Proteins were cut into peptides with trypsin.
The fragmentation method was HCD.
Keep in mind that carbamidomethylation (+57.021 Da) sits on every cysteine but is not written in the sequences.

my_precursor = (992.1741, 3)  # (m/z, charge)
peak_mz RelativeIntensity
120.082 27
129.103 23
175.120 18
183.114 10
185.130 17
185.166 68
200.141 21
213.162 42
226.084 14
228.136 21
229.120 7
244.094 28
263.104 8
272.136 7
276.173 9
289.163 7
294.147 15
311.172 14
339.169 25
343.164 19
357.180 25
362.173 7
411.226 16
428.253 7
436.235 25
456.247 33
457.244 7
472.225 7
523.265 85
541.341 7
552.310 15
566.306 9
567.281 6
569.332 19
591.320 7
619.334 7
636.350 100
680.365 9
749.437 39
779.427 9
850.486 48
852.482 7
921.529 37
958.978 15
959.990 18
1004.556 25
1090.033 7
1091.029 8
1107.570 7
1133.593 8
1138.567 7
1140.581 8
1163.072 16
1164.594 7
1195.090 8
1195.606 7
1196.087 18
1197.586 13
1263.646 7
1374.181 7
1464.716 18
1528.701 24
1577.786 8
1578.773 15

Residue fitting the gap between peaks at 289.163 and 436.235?
Observed difference: 147.072. Matching residue: phenylalanine (F). Residue mass: 147.068.

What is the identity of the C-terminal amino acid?
R = arginine.

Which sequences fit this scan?
IVENIQVFDFKLSDEEM[Oxidation]ATILSFNR
Probability: 99%

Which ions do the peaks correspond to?
- 120.08: imm(F)
- 175.12: y1
- 185.17: a2
- 200.14: int. NI-CO
- 213.16: b2
- 226.08: int. EN-H2O
- 228.14: int. NI
- 229.12: int. VE
- 244.09: int. EN
- 263.10: int. FD
- 272.14: y2-NH3
- 276.17: int. FK
- 289.16: y2
- 339.17: int. ENI-H2O
- 343.16: int. VEN
- 357.18: int. ENI
- 362.17: int. VFD
- 428.25: a4
- 436.24: y3
- 456.25: b4
- 523.27: y4
- 541.34: a5
- 552.31: b5-NH3
- 569.33: b5
- 619.33: y5-NH3
- 636.35: y5
- 680.37: b6-NH3
- 749.44: y6
- 779.43: b7-NH3
- 850.49: y7
- 921.53: y8
- 958.98: y16²⁺
- 1004.56: y9-CH4SO
- 1090.03: y18²⁺
- 1195.09: y20-NH3²⁺
- 1197.59: y10
- 1528.70: y13
- 1577.79: y14-CH4SO

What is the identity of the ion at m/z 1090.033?
m/z 1090.033 is labelled y18²⁺, which refers to the last 18 residues (FDFKLSDEEMATILSFNR), charge 2+.